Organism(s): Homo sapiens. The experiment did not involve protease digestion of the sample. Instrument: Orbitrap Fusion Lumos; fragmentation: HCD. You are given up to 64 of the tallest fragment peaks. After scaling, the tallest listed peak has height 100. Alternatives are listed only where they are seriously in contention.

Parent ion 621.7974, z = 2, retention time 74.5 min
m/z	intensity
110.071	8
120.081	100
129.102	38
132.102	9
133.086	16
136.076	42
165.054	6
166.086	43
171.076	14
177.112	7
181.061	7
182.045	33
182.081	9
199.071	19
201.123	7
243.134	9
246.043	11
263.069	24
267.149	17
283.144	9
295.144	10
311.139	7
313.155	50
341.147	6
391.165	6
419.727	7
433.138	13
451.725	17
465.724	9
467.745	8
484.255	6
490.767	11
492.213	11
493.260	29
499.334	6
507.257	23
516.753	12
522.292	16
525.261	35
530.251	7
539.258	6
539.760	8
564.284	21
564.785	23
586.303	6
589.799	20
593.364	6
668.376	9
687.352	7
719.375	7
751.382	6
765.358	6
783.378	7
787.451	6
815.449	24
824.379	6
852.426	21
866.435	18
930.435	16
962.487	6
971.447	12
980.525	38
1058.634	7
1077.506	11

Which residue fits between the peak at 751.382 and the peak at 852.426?
The gap equals 101.044 and corresponds to threonine (T), which has a residue mass of 101.048.

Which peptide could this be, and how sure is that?
DM(+15.99)KTKYFFF - 99%

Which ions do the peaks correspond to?
imm F 120.08
y2 313.16
y1 166.09
imm Y 136.08
y7 980.53
b2 263.07
y8^2+i 564.79
y6 852.43
y8^2 564.28
precursor-CH4SO^2 589.80
b2-CH4SO 199.07
b7-CH4SO 866.44
b7 930.44
b8 1077.51
y7^2 490.77
b4 492.21
y2-H2O 295.14
int YF-CO 283.14
b7^2 465.72
b8^2+i 539.76
b6-CH4SO 719.38
b8-H2O^2 530.25
b6 783.38
int YF 311.14
b6-H2O 765.36
b8^2 539.26
b3 391.17
int KYFF 586.30
y5 751.38

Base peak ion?
What appears at m/z 120.081 is imm F, namely the immonium ion of phenylalanine.

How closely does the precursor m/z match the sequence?
Expected m/z 621.7968; deviation +0.9 ppm.

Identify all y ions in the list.
y1, y2, y5, y6, y7 and y8.

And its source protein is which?
Signal peptidase complex subunit 3 (SPCS3, P61009), residues 122 to 130.